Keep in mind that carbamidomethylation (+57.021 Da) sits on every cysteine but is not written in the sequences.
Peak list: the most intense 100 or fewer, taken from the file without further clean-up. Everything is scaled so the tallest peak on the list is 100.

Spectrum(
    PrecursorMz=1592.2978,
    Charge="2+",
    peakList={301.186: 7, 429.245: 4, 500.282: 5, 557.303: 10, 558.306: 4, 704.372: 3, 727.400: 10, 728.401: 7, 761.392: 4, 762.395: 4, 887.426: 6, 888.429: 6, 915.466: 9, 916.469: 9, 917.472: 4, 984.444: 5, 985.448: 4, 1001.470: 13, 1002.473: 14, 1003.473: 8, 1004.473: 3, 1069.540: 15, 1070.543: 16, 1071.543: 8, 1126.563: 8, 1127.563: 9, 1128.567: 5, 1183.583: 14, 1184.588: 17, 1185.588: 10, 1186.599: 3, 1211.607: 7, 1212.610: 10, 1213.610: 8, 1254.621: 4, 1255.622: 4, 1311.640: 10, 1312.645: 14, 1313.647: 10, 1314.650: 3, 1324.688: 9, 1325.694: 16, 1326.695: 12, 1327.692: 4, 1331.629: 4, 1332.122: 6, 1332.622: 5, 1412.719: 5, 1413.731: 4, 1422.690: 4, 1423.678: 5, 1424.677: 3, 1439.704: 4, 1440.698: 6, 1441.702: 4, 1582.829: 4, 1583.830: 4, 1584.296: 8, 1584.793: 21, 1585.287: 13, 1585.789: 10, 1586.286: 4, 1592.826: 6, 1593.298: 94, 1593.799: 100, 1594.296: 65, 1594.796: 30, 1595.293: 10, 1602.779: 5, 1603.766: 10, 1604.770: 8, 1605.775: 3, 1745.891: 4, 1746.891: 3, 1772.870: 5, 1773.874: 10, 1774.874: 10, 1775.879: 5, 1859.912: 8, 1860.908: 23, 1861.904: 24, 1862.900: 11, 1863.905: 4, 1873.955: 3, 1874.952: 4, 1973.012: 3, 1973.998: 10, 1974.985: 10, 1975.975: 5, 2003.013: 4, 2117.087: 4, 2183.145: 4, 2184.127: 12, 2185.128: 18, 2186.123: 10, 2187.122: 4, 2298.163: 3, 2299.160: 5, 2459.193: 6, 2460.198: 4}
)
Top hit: KELEQVCNPIISGLYQGAGGPGPGGFGAQGPK
Confidence: 0.99
Alternatives: n/a
Chemical formula: C140H219N39O44S
Calculated monoisotopic mass: 3182.5819 Da
Ion assignments:
301.186	y3+
429.245	y4+
557.303	y6+
558.306	y6+ M+1
704.372	y7+
727.400	b6+
728.401	b6+ M+1
761.392	y8+
762.395	y8+ M+1
887.426	b7+
888.429	b7+ M+1
915.466	y10+
916.469	y10+ M+1
917.472	y10+ M+2
984.444	b8-NH3+
985.448	b8-NH3+ M+1
1001.470	b8+
1002.473	b8+ M+1
1003.473	b8+ M+2
1004.473	b8+ M+3
1069.540	y12+
1070.543	y12+ M+1
1071.543	y12+ M+2
1126.563	y13+
1127.563	y13+ M+1
1128.567	y13+ M+2
1183.583	y14+
1184.588	y14+ M+1
1185.588	y14+ M+2
1186.599	y14+ M+3
1211.607	b10+
1212.610	b10+ M+1
1213.610	b10+ M+2
1254.621	y15+
1255.622	y15+ M+1
1311.640	y16+
1312.645	y16+ M+1
1313.647	y16+ M+2
1314.650	y16+ M+3
1324.688	b11+
1422.690	y17-NH3+
1423.678	y17-NH3+ M+1
1424.677	y17-NH3+ M+2
1439.704	y17+
1440.698	y17+ M+1
1441.702	y17+ M+2
1602.779	y18+
1772.870	y20+
1773.874	y20+ M+1
1774.874	y20+ M+2
1775.879	y20+ M+3
1859.912	y21+
2183.145	y24+

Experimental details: Recorded for this sample: extract: in-gel trypsin digest. Spectra from Q Exactive.